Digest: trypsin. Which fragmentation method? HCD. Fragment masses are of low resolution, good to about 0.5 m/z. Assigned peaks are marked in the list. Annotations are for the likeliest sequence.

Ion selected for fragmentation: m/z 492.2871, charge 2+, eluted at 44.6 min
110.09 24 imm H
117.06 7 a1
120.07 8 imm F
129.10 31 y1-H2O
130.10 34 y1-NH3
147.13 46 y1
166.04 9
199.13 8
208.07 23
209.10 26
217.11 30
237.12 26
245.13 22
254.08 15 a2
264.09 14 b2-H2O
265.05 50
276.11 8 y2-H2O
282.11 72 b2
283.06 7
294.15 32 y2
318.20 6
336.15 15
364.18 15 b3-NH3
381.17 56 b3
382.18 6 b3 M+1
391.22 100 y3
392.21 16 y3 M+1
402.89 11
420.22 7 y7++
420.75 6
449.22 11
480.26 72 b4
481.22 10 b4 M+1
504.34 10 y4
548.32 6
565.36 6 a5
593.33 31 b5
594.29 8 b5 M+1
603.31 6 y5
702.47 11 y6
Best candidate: (+57.02)-SHVVIPFK (70%); or SH(+57.02)VVIPFK (5%)
Observed mass: 982.560 Da